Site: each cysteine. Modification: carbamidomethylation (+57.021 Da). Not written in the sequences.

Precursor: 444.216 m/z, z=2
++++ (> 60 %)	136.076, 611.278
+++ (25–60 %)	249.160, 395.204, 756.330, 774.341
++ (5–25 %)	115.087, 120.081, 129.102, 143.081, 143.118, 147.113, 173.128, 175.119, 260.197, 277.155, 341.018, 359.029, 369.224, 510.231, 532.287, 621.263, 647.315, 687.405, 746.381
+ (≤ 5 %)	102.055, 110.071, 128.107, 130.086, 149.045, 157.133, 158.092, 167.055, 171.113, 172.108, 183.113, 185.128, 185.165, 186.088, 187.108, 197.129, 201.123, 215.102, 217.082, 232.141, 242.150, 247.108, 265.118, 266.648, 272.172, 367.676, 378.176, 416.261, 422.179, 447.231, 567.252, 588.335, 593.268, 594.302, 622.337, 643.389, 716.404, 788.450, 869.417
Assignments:
- imm. Y, 136.076
- y1-NH3, 158.092
- y1, 175.119
- int. TD, 217.082
- y2, 232.141
- y4-NH3^2, 247.108
- a2, 249.160
- int. YT, 265.118
- b2, 277.155
- y3-NH3, 378.176
- y3, 395.204
- y4, 510.231
- y5-H2O, 593.268
- y5, 611.278
- y6-H2O, 756.330
- y6, 774.341
First choice: IYTDYGR [60%]; LYTDYGR [35%]
I/L variants: identical fragment masses.

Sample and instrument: The sample is from Nicotiana benthamiana. Sample details: material: leaf nuclear fractions and isolated Cajal bodies; extract: fluorescence-activated sorted nuclei and particles, crosslink reversed; method: label-free, Orbitrap Exploris 480, top20 HCD; pooled peak list. The proteins had been digested by trypsin. Processing: isotope clusters collapsed and converted to charge 1; other peaks left as measured.